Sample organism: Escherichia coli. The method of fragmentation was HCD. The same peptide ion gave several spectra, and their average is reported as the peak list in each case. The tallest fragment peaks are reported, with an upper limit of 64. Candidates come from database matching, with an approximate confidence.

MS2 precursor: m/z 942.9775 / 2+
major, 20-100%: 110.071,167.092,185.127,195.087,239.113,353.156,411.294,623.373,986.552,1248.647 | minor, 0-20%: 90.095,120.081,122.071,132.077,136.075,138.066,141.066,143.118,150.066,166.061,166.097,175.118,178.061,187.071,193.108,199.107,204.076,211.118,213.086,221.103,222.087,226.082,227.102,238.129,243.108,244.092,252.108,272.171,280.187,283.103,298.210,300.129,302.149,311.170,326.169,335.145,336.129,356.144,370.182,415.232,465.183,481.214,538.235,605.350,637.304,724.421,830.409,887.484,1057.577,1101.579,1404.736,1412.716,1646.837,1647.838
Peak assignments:
mz,ion
185.127,y_1
298.210,y_2
411.294,y_3
623.373,y_5
724.421,y_6
887.484,y_7
986.552,y_8
1101.579,y_9
1248.647,y_10
1404.736,y_12
1646.837,y_14
239.113,b_2
353.156,b_3
481.214,b_4
538.235,b_5
637.304,b_6
221.103,b_2-H2O
335.145,b_3-H2O
336.129,b_3-NH3
211.118,a_2
199.107,int. TP
213.086,int. PD
243.108,int. NQ
252.108,int. HN
300.129,int. NQG
326.169,int. PDI
110.071,immonium H
120.081,immonium F
136.075,immonium Y
1647.838,y_14 isotope
Best match: THNQGVFDVYTPDILR[Label:13C(6)15N(4)]
ID confidence: secure
PTMs: a heavy SILAC label on R16; Chemical formula: C78[13C]6H127N19[15N]4O26; Explained intensity: 64%; Backbone bonds with an ion: 13 of 15; Species: Escherichia coli; Order taken from the database: T1-H2, P12-D13